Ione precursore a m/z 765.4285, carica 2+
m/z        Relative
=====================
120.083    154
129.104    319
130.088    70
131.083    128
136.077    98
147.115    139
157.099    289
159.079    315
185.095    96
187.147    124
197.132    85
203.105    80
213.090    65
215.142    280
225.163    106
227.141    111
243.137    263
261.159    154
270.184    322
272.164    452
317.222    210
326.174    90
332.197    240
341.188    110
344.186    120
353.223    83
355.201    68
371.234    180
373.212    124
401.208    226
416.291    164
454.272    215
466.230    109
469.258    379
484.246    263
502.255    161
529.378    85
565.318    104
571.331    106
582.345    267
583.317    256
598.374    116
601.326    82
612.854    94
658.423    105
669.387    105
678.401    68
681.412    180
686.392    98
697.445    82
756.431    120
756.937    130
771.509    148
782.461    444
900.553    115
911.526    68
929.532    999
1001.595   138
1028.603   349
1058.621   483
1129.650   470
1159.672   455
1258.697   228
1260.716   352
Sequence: SALETVFTVLHAGGK, 99%
PTMs: none
Chemical formula: C69H112N18O21
Calculated monoisotopic mass: 1528.8249 Da
Bond coverage: 12 of 14
Residues the ladder does not order: S1-A2
Peak identities: 120.083 = immonium F; 129.104 = y1-H2O; 130.088 = y1-NH3; 131.083 = a2; 147.115 = y1; 159.079 = b2; 215.142 = LE-CO internal; 243.137 = LE internal; 261.159 = y3; 272.164 = b3; 326.174 = LET-H2O internal; 332.197 = y4; 344.186 = LET internal; 373.212 = a4; 401.208 = b4; 469.258 = y5; 484.246 = b5-H2O; 502.255 = b5; 582.345 = y6; 583.317 = b6-H2O; 601.326 = b6; 681.412 = y7; 686.392 = y13++; 756.431 = prec-H2O++; 756.937 = prec-H2O++ 13C; 782.461 = y8; 911.526 = y9-H2O; 929.532 = y9; 1028.603 = y10; 1129.650 = y11; 1258.697 = y12
Another precursor seems to contribute: GVLTTGTEIEIVGLK (2+), giving 157.099 = b2; 270.184 = b3; 317.222 = y3; 371.234 = b4; 416.291 = y4; 529.378 = y5; 658.423 = y6; 771.509 = y7; 900.553 = y8; 1001.595 = y9; 1058.621 = y10; 1159.672 = y11; 1260.716 = y12

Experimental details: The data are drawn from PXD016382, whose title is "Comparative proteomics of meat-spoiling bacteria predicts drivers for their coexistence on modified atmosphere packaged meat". Sample conditions: material: bacterial cells; medium: meat simulation medium; time: exponential growth phase. Peptides were produced with trypsin as the protease. The measurements used Q Exactive HF-X as the mass spectrometer and HCD for fragmentation.